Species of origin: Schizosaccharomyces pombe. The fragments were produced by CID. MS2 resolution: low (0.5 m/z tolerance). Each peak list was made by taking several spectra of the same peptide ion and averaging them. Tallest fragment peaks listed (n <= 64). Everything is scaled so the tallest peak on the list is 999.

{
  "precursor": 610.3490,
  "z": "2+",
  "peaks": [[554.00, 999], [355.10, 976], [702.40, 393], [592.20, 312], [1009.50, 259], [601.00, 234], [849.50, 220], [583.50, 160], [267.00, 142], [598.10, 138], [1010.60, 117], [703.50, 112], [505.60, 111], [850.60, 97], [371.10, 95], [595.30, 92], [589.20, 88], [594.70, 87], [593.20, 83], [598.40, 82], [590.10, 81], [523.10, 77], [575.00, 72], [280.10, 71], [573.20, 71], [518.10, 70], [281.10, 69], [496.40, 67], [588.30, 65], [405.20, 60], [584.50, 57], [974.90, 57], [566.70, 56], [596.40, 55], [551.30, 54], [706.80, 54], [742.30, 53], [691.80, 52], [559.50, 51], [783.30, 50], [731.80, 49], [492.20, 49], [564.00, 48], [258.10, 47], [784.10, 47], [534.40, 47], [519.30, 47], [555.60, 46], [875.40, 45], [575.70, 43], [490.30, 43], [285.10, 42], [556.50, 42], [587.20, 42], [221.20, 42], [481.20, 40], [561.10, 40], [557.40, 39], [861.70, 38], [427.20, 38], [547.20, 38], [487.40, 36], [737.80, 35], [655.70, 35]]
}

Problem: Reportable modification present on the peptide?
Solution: Yes, report carbamidomethylation on C3.

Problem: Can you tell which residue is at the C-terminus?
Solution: Lysine [K].

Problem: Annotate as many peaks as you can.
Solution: 492.20: y4, 702.40: y6, 849.50: y7, 1009.50: y8, 505.60: y8++, 554.00: y9++, 371.10: b3, 518.10: b4, 875.40: b7, 588.30: y5-NH3, 490.30: a4, 703.50: y6 isotope, 850.60: y7 isotope, 1010.60: y8 isotope

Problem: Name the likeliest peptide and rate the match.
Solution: LPC(+57.02)FPIFVVK
Confidence: 99%

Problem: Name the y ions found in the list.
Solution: y4, y6, y7, y8 and y9.

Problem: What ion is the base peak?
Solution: The m/z 554.00 peak is y9++, meaning the last 9 residues (PCFPIFVVK), charge 2+.

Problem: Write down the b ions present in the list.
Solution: b3, b4 and b7.

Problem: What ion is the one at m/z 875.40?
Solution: The peak at m/z 875.40 belongs to b7, i.e. the first 7 residues (LPCFPIF), charge 1+.